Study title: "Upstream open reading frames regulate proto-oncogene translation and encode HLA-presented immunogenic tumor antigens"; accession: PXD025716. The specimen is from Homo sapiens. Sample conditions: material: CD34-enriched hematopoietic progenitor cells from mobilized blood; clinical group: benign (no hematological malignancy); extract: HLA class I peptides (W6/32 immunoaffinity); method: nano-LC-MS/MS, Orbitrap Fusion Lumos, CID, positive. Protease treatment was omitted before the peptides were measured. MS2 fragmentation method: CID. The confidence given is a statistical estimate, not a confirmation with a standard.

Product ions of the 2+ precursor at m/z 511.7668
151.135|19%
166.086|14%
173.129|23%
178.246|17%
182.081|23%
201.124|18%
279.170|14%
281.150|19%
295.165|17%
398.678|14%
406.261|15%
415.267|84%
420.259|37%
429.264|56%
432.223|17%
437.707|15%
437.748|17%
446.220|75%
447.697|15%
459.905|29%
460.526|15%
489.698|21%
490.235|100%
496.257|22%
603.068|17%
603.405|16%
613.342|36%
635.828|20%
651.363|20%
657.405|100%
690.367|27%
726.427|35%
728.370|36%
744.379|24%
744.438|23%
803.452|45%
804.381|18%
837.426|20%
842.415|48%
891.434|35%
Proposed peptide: GRTGQIDYL
Probability: 90%
Other candidates: none
Theoretical neutral mass: 1021.5193 Da
Precursor error: -0.2 ppm
Matched intensity: 18%
Cleavages seen: 3 of 8
Measured neutral mass: 1021.519 Da
Order not shown by the fragments: G1-I6
Marked peaks:
y_2: 295.165
b_6: 613.342
b_7: 728.370
b_8: 891.434
b_8(2+): 446.220
b_8-17(2+): 437.707